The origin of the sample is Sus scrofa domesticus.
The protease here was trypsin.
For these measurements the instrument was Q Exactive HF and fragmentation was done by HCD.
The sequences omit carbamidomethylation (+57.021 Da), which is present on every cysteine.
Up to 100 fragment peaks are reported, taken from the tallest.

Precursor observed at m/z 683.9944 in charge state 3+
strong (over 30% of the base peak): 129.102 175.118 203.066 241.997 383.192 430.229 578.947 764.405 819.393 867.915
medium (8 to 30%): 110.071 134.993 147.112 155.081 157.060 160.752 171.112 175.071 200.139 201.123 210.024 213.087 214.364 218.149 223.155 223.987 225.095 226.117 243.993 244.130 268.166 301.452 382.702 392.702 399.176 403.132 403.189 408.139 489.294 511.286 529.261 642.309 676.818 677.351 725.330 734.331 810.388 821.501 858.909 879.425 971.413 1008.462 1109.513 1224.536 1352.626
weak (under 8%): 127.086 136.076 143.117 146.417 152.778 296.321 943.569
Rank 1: SDLPGLDKDTEDSSTWKR
Confidence: 0.99
Molecular formula: C86H136N24O34 | Monoisotopic mass: 2048.9651 Da | Error: -1.8 ppm | Backbone bonds with an ion: 12 of 17 | Measured neutral mass: 2048.961 Da
Annotated peaks: 127.086: internal-PG-CO, 143.117: internal-GL-CO, 155.081: internal-PG, 171.112: internal-GL, 175.071: a_2, 175.118: y_1, 203.066: b_2, 244.130: internal-DK, 268.166: internal-LPG, 382.702: y_6²⁺, 383.192: internal-DLPG, 489.294: y_3, 511.286: internal-PGLDK, 578.947: y_15³⁺, 676.818: y_11²⁺, 725.330: y_12-H2O²⁺, 734.331: y_12²⁺, 764.405: y_6, 810.388: y_14-H2O²⁺, 819.393: y_14²⁺, 858.909: y_15-H2O²⁺, 867.915: y_15²⁺, 879.425: y_7, 1008.462: y_8, 1109.513: y_9, 1224.536: y_10, 1352.626: y_11